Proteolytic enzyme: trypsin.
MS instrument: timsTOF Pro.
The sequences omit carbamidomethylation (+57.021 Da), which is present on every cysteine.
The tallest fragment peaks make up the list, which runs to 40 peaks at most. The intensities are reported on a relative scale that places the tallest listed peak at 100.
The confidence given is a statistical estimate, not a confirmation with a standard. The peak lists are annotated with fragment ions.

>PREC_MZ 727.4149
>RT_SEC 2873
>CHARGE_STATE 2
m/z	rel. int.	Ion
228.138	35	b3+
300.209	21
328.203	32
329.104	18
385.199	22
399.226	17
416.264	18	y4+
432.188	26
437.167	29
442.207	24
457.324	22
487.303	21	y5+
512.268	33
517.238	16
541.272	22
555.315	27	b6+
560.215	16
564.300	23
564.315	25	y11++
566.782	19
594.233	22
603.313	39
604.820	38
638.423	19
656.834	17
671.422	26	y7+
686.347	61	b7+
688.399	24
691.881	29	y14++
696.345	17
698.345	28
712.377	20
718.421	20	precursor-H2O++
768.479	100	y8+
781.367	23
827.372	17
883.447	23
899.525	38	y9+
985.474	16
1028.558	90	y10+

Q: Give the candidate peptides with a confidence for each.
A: AVGVVEMPIAAIAGR (very high)